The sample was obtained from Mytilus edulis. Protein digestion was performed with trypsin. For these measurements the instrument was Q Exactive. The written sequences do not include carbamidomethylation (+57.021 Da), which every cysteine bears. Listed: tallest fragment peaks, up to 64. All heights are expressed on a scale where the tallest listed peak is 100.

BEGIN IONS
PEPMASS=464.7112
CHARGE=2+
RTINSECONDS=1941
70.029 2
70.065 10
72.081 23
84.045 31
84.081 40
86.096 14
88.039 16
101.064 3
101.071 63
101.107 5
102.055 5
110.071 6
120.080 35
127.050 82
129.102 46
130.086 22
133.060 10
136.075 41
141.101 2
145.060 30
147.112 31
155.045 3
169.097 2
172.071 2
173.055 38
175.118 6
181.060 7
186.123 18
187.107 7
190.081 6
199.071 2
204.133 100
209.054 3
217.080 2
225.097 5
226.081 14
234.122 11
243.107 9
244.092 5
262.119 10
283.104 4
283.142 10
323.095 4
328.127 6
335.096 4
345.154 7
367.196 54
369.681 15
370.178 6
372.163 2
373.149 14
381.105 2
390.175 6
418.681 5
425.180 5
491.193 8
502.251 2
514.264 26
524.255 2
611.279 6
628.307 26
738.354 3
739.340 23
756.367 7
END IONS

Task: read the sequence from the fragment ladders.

With m/z 464.7112 and charge 2+, the precursor has a neutral mass of 927.408 Da.

From a start of water plus a proton (19.018), the y ions read from the C-terminal end:
y1 147.112: +128.094 = K
y2 204.133: +57.021 = G
y3 367.196: +163.063 = Y
y4 514.264: +147.068 = F
y5 628.307: +114.043 = N
y6 756.367: +128.060 = Q
Remaining mass between the last y ion and MH+: 172.05 = a gap, perhaps D + G

What the steps support is {172.05}QNFYGK; they leave the rest open.

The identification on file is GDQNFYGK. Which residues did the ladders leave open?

GD accounts for the 172.05 gap (calc. 172.048).
Peptide mass: 927.409 Da (calculated).

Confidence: 99%
Marked peaks: 84.045 -> immonium Q-NH3, 84.081 -> immonium K-NH3, 88.039 -> immonium D, 101.071 -> immonium Q, 101.107 -> immonium K, 120.080 -> immonium F, 129.102 -> y1-H2O, 130.086 -> y1-NH3, 136.075 -> immonium Y, 145.060 -> a2, 147.112 -> y1, 155.045 -> b2-H2O, 173.055 -> b2, 186.123 -> y2-H2O, 187.107 -> y2-NH3, 204.133 -> y2, 234.122 -> internal NF-CO, 243.107 -> internal QN, 244.092 -> internal DQ, 262.119 -> internal NF, 283.104 -> b3-H2O, 367.196 -> y3, 390.175 -> internal QNF, 425.180 -> internal NFY, 514.264 -> y4, 611.279 -> y5-NH3, 628.307 -> y5, 739.340 -> y6-NH3, 756.367 -> y6